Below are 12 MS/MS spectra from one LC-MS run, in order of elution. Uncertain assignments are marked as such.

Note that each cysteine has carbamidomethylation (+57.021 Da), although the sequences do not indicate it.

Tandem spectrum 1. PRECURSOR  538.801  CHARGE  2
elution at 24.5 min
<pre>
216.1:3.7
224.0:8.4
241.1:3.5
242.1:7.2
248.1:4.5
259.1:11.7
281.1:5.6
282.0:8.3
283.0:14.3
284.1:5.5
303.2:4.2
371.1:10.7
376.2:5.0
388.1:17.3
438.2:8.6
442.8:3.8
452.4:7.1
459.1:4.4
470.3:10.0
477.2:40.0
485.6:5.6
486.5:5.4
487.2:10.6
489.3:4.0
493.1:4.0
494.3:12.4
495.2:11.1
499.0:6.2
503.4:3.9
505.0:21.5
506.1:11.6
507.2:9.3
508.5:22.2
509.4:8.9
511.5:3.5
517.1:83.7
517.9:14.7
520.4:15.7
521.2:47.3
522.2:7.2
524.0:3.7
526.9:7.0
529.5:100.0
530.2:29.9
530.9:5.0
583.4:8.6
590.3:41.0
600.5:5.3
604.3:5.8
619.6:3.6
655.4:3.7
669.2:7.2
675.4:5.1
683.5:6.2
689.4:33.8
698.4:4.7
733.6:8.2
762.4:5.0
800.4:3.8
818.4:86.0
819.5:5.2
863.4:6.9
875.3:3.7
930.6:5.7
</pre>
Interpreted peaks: 248.1 = y2; 376.2 = y3; 477.2 = y4; 590.3 = y5; 689.4 = y6; 818.4 = y7; 259.1 = b2; 388.1 = b3; 487.2 = b4; 800.4 = y7-H2O; 241.1 = b2-H2O; 242.1 = b2-NH3; 371.1 = b3-NH3; 529.5 = precursor-H2O 2+; 819.5 = y7 iso1
Call: SK[Carbamyl]EVLTQTK
Confidence: 0.70
Alternative assignments: [Carbamyl]-SKEVLTQTK (0.15)

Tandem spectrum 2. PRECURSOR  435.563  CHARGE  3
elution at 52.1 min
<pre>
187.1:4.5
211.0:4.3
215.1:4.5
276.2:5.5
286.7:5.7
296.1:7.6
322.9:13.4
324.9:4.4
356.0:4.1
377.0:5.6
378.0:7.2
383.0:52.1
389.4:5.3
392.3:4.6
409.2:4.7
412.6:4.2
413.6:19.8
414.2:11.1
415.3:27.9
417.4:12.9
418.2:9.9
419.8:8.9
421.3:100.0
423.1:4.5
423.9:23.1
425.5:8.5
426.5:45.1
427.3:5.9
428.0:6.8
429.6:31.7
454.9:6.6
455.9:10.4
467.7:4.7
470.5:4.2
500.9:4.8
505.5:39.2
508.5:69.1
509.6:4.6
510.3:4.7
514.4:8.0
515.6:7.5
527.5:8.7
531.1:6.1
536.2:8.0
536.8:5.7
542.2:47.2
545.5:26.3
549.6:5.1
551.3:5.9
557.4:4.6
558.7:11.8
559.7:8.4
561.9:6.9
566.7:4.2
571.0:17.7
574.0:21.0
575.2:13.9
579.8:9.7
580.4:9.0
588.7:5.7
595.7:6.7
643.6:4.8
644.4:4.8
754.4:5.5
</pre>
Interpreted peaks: 510.3 = y4; 754.4 = y6; 455.9 = y7 2+; 505.5 = y8 2+; 574.0 = y9 2+; 383.0 = y9 3+; 296.1 = b2; 551.3 = b4; 579.8 = b9 2+; 527.5 = b8-H2O 2+; 571.0 = b9-H2O 2+; 429.6 = precursor-H2O 3+
Call: [Carbamyl]-DHVRPFLYSK
Confidence: 0.70

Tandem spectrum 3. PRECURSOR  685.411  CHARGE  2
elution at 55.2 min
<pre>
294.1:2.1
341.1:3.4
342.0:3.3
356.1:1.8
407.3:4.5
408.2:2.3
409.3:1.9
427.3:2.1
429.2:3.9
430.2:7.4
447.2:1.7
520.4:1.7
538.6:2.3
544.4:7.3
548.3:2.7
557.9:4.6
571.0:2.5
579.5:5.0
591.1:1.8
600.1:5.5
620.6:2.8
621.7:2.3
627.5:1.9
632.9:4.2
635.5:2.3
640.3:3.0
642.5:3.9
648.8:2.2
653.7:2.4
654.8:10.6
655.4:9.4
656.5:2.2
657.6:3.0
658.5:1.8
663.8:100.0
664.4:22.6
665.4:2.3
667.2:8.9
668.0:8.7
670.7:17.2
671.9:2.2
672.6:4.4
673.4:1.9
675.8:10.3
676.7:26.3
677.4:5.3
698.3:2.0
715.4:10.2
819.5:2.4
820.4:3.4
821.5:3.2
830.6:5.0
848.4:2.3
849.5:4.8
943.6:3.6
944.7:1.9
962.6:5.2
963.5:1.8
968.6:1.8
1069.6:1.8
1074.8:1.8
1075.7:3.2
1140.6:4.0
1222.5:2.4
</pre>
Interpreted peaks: 544.4 = y5; 715.4 = y6; 830.6 = y7; 943.6 = y8; 579.5 = y10 2+; 427.3 = b4; 655.4 = b6; 429.2 = y4-H2O; 1140.6 = y10-NH3; 676.7 = precursor-H2O 2+; 656.5 = b6 iso1; 944.7 = y8 iso1
Call: IVTLLDK[Carbamyl]PSGRK
Confidence: 0.80

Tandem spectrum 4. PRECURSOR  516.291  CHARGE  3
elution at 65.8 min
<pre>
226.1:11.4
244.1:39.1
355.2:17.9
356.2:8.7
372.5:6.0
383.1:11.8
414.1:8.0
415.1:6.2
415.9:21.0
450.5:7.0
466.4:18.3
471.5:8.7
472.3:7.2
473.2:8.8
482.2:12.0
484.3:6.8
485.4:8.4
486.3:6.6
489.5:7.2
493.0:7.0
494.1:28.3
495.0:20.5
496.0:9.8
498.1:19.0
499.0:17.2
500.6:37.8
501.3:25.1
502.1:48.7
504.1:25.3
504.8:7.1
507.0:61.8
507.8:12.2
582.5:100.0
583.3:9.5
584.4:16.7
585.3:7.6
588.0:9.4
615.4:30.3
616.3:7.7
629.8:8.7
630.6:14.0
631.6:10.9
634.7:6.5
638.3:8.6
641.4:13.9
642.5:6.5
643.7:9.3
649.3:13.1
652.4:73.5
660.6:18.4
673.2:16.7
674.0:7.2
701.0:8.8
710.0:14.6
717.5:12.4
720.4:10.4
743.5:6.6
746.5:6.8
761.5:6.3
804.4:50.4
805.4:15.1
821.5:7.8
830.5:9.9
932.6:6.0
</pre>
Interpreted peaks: 244.1 = y2; 502.1 = y4; 615.4 = y5; 743.5 = y6; 372.5 = y6 2+; 482.2 = y8 2+; 414.1 = b3; 584.4 = b5; 641.4 = b6; 804.4 = b7; 932.6 = b8; 588.0 = b10 2+; 652.4 = b11 2+; 701.0 = b12 2+; 226.1 = y2-H2O; 484.3 = y4-H2O; 585.3 = b5 iso1; 616.3 = y5 iso1; 642.5 = b6 iso1; 805.4 = b7 iso1
Call: [Carbamyl]-TIRGLGYKLEEPK
Confidence: 0.80

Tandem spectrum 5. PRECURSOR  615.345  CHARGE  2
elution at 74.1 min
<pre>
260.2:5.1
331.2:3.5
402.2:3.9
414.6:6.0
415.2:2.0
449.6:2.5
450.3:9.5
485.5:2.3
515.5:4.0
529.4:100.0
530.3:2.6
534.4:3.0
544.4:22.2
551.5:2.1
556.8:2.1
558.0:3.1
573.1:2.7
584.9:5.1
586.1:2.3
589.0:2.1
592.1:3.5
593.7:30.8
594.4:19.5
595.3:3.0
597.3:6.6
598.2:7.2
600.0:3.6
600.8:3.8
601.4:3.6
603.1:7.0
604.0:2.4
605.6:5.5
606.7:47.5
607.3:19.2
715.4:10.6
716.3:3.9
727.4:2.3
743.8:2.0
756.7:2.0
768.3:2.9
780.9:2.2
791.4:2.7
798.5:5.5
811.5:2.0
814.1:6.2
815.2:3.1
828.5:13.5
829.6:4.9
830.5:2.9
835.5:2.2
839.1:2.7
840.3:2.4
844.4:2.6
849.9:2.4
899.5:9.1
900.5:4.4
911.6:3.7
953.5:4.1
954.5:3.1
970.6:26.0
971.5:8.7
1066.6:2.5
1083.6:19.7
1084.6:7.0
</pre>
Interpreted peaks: 260.2 = y2; 331.2 = y3; 402.2 = y4; 515.5 = y5; 715.4 = b6; 828.5 = b7; 899.5 = b8; 450.3 = b8 2+; 970.6 = b9; 1083.6 = b10; 811.5 = b7-NH3; 953.5 = b9-NH3; 1066.6 = b10-NH3; 529.4 = y10 2+ or b4; 606.7 = precursor-H2O 2+; 607.3 = precursor-NH3 2+; 716.3 = b6 iso1; 829.6 = b7 iso1; 900.5 = b8 iso1; 954.5 = b9-NH3 iso1; 971.5 = b9 iso1; 1084.6 = b10 iso1
Call: [Carbamyl]-EARESVLAALK
Confidence: 0.85

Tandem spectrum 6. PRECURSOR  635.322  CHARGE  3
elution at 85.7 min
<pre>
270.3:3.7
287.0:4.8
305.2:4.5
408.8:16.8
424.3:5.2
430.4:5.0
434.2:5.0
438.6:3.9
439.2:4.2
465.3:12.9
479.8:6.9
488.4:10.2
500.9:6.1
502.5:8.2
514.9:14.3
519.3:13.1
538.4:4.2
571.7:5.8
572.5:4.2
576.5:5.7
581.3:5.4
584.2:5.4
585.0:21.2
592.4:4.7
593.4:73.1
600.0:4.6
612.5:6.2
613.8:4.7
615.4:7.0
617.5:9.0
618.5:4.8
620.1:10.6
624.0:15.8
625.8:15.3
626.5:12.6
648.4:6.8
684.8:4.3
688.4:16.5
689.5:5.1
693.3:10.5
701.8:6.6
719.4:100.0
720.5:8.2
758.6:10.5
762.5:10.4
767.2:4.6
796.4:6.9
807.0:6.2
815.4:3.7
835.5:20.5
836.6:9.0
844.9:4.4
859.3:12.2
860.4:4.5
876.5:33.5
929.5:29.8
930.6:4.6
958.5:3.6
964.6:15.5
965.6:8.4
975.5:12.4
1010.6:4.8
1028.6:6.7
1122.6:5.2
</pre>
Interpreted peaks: 519.3 = y4; 648.4 = y5; 762.5 = y6; 876.5 = y7; 975.5 = y8; 488.4 = y8 2+; 593.4 = y10 2+; 719.4 = b6; 408.8 = b7 2+; 929.5 = b8; 465.3 = b8 2+; 1028.6 = b9; 514.9 = b9 2+; 693.3 = b12 2+; 815.4 = b14 2+; 958.5 = y8-NH3; 620.1 = b11-H2O 2+; 592.4 = a5; 720.5 = b6 iso1; 930.6 = b8 iso1
Call: [Carbamyl]-YRISGVPIVNNEEDQK
Confidence: 0.65

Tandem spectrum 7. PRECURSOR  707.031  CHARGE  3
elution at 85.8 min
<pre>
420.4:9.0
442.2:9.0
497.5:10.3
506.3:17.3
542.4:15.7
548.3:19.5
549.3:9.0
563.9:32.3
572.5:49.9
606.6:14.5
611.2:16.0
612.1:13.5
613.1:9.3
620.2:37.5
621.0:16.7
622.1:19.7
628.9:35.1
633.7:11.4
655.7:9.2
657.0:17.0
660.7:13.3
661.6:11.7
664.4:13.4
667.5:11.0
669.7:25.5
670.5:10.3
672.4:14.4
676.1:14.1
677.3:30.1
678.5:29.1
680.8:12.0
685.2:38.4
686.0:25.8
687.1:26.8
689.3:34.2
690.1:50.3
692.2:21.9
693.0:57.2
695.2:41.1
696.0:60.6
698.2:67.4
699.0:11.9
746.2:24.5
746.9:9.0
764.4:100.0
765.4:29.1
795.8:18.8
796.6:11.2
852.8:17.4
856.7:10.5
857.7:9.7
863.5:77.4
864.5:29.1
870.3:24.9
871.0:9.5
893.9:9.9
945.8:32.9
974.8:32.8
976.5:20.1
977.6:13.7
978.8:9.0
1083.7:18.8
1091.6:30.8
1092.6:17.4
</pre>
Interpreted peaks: 548.3 = y4; 677.3 = y5; 764.4 = y6; 863.5 = y7; 976.5 = y8; 1091.6 = y9; 689.3 = y12 2+; 974.8 = y17 2+; 856.7 = b7; 572.5 = b10 2+; 628.9 = b11 2+; 678.5 = b12 2+; 549.3 = y4 iso1; 765.4 = y6 iso1; 864.5 = y7 iso1; 977.6 = y8 iso1; 1092.6 = y9 iso1
Call: K[Carbamyl]AERTLNTADIVSEWSQK
Confidence: 0.50
Alternative assignments: [Carbamyl]-KAERTLNTADIVSEWSQK (0.15)

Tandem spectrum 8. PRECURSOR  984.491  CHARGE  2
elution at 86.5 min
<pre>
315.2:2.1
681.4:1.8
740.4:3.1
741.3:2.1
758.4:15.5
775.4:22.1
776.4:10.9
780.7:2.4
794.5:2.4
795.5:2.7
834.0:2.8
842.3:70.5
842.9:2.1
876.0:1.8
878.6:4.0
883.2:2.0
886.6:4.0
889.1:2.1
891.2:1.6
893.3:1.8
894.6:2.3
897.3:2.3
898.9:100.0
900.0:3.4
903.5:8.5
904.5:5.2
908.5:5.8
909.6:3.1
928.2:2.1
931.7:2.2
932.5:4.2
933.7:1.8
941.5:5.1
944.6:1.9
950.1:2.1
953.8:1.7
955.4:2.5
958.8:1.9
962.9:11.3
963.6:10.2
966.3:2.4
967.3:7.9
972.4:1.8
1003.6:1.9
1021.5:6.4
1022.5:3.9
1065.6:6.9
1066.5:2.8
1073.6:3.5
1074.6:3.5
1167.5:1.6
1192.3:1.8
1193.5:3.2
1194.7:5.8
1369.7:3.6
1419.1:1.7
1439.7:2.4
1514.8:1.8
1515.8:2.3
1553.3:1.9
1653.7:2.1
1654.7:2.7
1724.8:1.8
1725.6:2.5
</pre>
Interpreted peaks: 315.2 = y3; 775.4 = y7; 903.5 = y8; 1073.6 = y10; 842.3 = y16 2+; 898.9 = y17 2+; 966.3 = b9; 1065.6 = b10; 1193.5 = b11; 1653.7 = b15; 1724.8 = b16; 886.6 = y8-NH3; 878.6 = b8-NH3; 758.4 = y7-NH3 or y14 2+; 776.4 = y7 iso1; 904.5 = y8 iso1; 1066.5 = b10 iso1; 1654.7 = b15 iso1
Call: [Carbamyl]-ELPAPQSEAVQPEYAAPK
Confidence: 0.90

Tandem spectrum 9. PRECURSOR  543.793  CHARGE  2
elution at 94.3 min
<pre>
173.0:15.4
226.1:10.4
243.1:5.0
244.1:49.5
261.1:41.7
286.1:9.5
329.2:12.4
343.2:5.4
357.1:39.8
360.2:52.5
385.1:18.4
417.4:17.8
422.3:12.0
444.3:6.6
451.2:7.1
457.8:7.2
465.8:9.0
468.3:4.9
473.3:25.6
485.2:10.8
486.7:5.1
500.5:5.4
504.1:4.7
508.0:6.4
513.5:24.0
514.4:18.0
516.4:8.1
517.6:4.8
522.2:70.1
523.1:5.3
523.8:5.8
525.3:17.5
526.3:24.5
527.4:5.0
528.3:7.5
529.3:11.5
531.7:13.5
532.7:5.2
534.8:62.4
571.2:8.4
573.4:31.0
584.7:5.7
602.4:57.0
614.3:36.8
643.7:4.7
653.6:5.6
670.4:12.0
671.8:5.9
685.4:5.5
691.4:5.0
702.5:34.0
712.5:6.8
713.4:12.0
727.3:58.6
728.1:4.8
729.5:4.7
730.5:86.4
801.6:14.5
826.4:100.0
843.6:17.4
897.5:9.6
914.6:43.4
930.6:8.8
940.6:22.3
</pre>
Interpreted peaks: 261.1 = y2; 360.2 = y3; 473.3 = y4; 602.4 = y5; 730.5 = y6; 843.6 = y7; 422.3 = y7 2+; 914.6 = y8; 457.8 = y8 2+; 173.0 = b1; 244.1 = b2; 357.1 = b3; 485.2 = b4; 614.3 = b5; 727.3 = b6; 826.4 = b7; 940.6 = b8; 243.1 = y2-H2O; 343.2 = y3-NH3; 712.5 = y6-H2O; 713.4 = y6-NH3; 897.5 = y8-NH3; 226.1 = b2-H2O; 468.3 = b4-NH3; 329.2 = a3; 534.8 = precursor-H2O 2+; 728.1 = b6 iso1
Call: [Carbamyl]-EALQELVNK
Confidence: 0.90

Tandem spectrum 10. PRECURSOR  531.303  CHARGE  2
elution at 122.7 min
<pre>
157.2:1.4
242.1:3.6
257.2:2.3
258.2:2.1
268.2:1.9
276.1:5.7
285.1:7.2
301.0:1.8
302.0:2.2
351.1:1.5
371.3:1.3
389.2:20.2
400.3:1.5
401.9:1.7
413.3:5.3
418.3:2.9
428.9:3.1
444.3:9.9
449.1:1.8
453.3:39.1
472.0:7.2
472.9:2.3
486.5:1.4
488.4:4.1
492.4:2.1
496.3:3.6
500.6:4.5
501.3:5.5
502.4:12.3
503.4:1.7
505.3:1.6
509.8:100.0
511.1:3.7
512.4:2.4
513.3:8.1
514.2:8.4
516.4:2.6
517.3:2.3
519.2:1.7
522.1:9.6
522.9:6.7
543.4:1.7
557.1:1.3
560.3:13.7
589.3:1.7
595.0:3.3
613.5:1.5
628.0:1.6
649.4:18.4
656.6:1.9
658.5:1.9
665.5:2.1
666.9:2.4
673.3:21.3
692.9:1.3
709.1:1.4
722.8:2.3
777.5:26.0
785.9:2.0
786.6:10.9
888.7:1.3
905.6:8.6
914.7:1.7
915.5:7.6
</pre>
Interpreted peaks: 276.1 = y2; 389.2 = y3; 502.4 = y4; 649.4 = y5; 777.5 = y6; 905.6 = y7; 453.3 = y7 2+; 285.1 = b2; 413.3 = b3; 560.3 = b4; 673.3 = b5; 786.6 = b6; 915.5 = b7; 444.3 = y7-H2O 2+; 257.2 = a2; 503.4 = y4 iso1
Call: [Carbamyl]-LQQFILEK
Confidence: 0.90

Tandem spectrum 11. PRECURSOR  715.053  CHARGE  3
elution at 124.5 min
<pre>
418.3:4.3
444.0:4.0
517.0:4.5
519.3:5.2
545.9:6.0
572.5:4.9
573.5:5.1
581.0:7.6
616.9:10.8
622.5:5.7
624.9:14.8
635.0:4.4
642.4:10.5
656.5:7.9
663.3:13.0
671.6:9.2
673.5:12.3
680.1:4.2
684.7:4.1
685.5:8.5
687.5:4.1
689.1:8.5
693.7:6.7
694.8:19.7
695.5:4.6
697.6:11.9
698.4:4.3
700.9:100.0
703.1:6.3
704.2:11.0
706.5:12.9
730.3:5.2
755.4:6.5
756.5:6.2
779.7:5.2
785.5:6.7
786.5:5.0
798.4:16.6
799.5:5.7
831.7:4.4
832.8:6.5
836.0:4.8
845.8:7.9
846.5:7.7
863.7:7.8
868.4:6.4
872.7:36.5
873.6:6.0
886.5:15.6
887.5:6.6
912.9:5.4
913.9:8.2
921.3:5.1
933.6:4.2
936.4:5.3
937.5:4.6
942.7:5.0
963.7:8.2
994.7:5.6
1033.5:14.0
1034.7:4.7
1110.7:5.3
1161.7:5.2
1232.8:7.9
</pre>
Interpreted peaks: 418.3 = y4; 519.3 = y5; 656.5 = y6; 785.5 = y7; 886.5 = y8; 1033.5 = y9; 1161.7 = y10; 1232.8 = y11; 616.9 = y11 2+; 673.5 = y12 2+; 779.7 = y14 2+; 872.7 = y16 2+; 624.9 = y17 3+; 663.3 = y18 3+; 685.5 = b6; 798.4 = b7; 1110.7 = b10; 680.1 = b12 2+; 942.7 = b17 2+; 799.5 = b7 iso1; 887.5 = y8 iso1; 1034.7 = y9 iso1
Call: [Carbamyl]-LDKGEVIIAQFTEHTSAIK
Confidence: 0.80

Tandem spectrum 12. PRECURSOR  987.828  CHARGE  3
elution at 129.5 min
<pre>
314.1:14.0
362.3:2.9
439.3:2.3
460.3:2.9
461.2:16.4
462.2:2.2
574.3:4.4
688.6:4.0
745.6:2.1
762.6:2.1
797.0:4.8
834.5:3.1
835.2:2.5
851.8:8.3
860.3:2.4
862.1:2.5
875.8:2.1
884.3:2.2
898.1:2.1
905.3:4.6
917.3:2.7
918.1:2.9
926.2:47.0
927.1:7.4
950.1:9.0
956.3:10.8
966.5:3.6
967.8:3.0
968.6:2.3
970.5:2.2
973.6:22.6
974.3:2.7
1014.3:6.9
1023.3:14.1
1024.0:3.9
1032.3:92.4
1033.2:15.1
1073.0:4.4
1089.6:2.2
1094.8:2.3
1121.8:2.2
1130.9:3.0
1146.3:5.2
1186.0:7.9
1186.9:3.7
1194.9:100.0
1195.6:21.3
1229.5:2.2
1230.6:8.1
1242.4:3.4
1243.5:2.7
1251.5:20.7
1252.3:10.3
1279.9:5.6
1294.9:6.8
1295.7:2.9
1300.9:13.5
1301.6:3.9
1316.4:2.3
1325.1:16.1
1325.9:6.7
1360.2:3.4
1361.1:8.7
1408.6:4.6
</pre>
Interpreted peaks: 362.3 = y4; 762.6 = y13 2+; 926.2 = y16 2+; 1032.3 = y18 2+; 1089.6 = y19 2+; 1146.3 = y20 2+; 1194.9 = y21 2+; 1251.5 = y22 2+; 1325.1 = y23 2+; 1360.2 = y24 2+; 950.1 = y26 3+; 314.1 = b4; 461.2 = b5; 574.3 = b6; 1300.9 = b23 2+; 1023.3 = y18-H2O 2+; 1195.6 = b12-NH3; 462.2 = b5 iso1
Call: [Carbamyl]-AGAAFLPIDPDTPEERIRYSLEDSGAK
Confidence: 0.85

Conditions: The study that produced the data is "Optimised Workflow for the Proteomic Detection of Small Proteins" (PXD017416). Source species: Bacillus subtilis subsp. subtilis str. 168. Recorded for this sample: strain: 168 trp+; material: cells; extract: Lys-C digest; method: LTQ Orbitrap Elite, CID. Note that fragmentation was by CID. The fragment scans are low resolution (about ±0.5 m/z).